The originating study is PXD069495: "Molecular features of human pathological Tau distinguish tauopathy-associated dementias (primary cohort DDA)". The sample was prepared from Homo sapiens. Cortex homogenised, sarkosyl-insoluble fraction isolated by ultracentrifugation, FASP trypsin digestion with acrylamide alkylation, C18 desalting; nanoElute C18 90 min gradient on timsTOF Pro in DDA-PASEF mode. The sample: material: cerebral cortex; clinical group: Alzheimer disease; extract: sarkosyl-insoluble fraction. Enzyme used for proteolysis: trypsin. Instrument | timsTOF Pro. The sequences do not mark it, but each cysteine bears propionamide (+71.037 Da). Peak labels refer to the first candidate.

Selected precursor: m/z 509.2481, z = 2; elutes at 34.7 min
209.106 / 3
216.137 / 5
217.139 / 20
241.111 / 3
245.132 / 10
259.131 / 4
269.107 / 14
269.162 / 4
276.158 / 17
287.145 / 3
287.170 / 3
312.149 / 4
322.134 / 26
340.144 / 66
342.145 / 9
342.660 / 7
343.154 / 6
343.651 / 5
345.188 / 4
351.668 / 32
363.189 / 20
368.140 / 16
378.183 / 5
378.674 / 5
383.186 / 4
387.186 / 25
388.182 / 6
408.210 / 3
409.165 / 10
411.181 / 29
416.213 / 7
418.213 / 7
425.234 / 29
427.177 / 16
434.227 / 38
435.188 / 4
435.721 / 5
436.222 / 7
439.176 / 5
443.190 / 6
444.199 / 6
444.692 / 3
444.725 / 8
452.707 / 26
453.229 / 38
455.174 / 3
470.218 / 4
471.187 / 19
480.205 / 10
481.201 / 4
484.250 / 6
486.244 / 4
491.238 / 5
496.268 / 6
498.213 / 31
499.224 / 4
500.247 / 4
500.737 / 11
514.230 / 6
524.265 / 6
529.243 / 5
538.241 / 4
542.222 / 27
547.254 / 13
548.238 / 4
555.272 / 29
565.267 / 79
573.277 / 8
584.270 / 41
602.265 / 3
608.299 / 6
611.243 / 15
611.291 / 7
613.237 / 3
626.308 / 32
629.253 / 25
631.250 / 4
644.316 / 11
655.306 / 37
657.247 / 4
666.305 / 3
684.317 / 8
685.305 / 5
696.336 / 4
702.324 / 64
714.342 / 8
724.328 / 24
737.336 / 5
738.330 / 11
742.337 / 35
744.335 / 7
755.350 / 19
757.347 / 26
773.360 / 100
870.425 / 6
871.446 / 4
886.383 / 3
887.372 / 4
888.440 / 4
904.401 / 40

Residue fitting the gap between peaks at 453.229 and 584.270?
With a residue mass of 131.040, methionine (M) matches the gap of 131.041.

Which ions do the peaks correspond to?
y4-NH3++ (209.106), int SK (216.137), a2 (217.139), int HM-CO (241.111), b2 (245.132), y2-NH3 (259.131), int HM (269.107), int ASK-H2O (269.162), y2 (276.158), int ASK (287.170), int MAH (340.144), y6-H2O++ (342.660), y6-NH3++ (343.154), y6++ (351.668), y3 (363.189), y7-H2O++ (378.183), y7-NH3++ (378.674), y7++ (387.186), int AHMA (411.181), y4-H2O (416.213), int MASK (418.213), a4 (425.234), int HMAS (427.177), y4 (434.227), b8++ (435.721), y8-NH3++ (444.199), y8++ (452.707), b4 (453.229), int MAHM (471.187), prec-H2O++ (500.247), prec-NH3++ (500.737), y5-H2O (547.254), y5-NH3 (548.238), y5 (565.267), b5 (584.270), b6 (655.306), y6-H2O (684.317), y6-NH3 (685.305), y6 (702.324), a7 (714.342), b7-H2O (724.328), b7 (742.337), y7-H2O (755.350), y7 (773.360), b8 (870.425), y8-H2O (886.383), y8-NH3 (887.372), y8 (904.401)

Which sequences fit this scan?
LMAHMASKE (99%)